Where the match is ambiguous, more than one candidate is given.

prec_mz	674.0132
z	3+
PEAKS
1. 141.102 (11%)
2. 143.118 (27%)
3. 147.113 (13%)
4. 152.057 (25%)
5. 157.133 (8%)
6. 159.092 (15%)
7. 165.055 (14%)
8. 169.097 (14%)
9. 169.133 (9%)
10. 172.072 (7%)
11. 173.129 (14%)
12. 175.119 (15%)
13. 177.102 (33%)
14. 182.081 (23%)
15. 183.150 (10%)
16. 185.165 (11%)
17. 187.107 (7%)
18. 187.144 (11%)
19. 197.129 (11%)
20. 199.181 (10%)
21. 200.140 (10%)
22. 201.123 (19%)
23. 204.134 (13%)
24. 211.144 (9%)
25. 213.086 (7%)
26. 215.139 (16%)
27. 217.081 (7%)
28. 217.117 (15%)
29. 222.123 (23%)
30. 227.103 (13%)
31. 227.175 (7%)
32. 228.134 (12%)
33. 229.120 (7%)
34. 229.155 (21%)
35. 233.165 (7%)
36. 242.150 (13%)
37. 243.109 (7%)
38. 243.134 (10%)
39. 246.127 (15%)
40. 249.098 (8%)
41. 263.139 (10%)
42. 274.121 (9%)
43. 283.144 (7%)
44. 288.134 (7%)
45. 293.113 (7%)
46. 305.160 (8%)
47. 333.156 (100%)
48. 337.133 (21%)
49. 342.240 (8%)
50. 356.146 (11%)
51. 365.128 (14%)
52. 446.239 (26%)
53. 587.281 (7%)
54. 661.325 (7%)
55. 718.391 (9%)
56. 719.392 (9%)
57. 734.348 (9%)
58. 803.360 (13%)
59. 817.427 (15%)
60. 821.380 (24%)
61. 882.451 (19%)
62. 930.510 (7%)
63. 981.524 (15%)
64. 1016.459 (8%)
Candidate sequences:
1. DRDVTFSPATIEEELIK[Carbamidomethyl], less likely, 15%
2. DRDVTFSPATIEEE[Carbamidomethyl]LIK, less likely, 10%
3. DRDVTFSPATIEE[Carbamidomethyl]ELIK, less likely, 10%
4. DRDVTFSPATIE[Carbamidomethyl]EELIK, less likely, 10%
Localization is not certain.
Assigned peaks for the leading candidate: 204.13: y1, 817.43: y6, 930.51: y7, 587.28: b5, 734.35: b6, 821.38: b7, 187.11: y1-NH3, 803.36: b7-H2O

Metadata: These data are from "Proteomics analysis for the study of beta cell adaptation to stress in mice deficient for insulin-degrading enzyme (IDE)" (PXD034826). Sample origin: Mus musculus. Sample details: strain: NOD; material: pancreatic islets. Cleavage enzyme: trypsin. Acquisition was done on timsTOF. Note that fragments of known charge are reported as if singly charged.